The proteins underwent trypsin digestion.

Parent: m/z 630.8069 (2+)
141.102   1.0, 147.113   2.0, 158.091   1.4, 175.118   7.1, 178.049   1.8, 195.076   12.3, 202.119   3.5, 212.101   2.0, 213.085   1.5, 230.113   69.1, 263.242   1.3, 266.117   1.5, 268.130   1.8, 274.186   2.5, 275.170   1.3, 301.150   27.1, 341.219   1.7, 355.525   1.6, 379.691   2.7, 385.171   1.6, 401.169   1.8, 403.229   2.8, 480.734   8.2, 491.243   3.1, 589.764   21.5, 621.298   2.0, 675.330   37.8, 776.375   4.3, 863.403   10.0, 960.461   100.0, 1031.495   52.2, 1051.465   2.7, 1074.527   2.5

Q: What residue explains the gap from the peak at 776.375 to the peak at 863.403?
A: The distance between the peaks is 87.028, which fits the residue mass of serine (S), 87.032.

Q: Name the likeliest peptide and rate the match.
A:
  TQAPSTPSSEQK [99%]

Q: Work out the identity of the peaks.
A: y1 = 147.113, y2 = 275.170, y4 = 491.243, y6 = 675.330, y7 = 776.375, y8 = 863.403, y9 = 960.461, y9²⁺ = 480.734, y10 = 1031.495, b2 = 230.113, b3 = 301.150, y7-H2O²⁺ = 379.691, b2-H2O = 212.101, b2-NH3 = 213.085, a2 = 202.119